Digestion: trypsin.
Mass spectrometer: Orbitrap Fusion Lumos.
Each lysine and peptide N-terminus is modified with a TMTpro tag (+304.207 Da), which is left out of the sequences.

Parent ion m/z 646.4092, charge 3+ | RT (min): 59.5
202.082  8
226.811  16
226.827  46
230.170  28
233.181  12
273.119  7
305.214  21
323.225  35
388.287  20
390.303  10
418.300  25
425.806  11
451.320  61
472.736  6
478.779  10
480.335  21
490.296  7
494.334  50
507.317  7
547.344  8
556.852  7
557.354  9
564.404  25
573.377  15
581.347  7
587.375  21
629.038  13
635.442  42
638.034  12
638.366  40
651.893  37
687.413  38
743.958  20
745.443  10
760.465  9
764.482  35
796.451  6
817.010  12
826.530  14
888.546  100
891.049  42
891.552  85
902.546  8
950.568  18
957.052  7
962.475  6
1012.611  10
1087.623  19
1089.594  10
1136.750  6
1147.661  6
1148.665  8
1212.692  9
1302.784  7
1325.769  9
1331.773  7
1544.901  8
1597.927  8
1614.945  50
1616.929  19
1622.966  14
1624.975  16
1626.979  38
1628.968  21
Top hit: LKHWEAIK
Match probability: 99%
Mods: only the fixed ones
Monoisotopic mass: 1936.2080 Da
Intensity explained: 35%
Cleavages seen: 7 of 7
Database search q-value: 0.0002
Interpreted peaks: 451.320 [y1], 564.404 [y2], 635.442 [y3], 764.482 [y4], 950.568 [y5], 1087.623 [y6], 760.465 [y7^2], 507.317 [y7^3], 418.300 [b1], 425.806 [b2^2], 494.334 [b3^2], 587.375 [b4^2], 1302.784 [b5], 651.893 [b5^2], 687.413 [b6^2], 743.958 [b7^2], 390.303 [a1], 305.214 [tag ion]